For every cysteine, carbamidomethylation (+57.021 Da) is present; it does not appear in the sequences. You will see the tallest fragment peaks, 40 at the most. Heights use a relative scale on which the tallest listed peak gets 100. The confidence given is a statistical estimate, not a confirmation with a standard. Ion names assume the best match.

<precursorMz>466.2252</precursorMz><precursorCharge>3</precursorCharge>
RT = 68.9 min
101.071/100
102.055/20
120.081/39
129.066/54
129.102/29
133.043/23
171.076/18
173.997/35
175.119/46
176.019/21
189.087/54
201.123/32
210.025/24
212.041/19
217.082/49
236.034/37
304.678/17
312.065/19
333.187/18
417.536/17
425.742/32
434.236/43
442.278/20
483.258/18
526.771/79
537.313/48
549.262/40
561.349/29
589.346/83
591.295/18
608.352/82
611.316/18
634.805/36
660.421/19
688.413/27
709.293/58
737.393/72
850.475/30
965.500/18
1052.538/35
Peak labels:
m/z 101.071: a2
m/z 608.352: y5
m/z 526.771: y9^2
m/z 737.393: y6
m/z 189.087: internal SE-CO
m/z 129.066: b2
m/z 217.082: internal SE
m/z 537.313: y4
m/z 175.119: y1
m/z 434.236: internal ASFK
m/z 120.081: imm. F
m/z 634.805: y11^2
m/z 1052.538: y9
m/z 425.742: y7^2
m/z 850.475: y7
m/z 102.055: imm. E
m/z 965.500: y8
m/z 483.258: y8^2
m/z 591.295: y10^2
m/z 304.678: y5^2
Top candidate: GASESDLEASFKR
Estimated confidence: 90%
Modified residues: none
Chemical formula: C58H93N17O23
Bond coverage: 9 of 12
Protein: Succinate dehydrogenase flavoprotein subunit (sdhA, Q9I3D5)
Protein positions: 433-445
Protein's organism: Pseudomonas aeruginosa
Order not shown by the fragments: G1-A2, S10-K12

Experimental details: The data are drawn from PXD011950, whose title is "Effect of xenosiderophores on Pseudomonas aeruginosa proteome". In terms of species, the sample is from Pseudomonas aeruginosa PAO1. Recorded for this sample: strain: PAO1; material: cell lysate; medium: iron-starvation medium. Proteins were proteolysed with trypsin. MS/MS acquired on Q Exactive.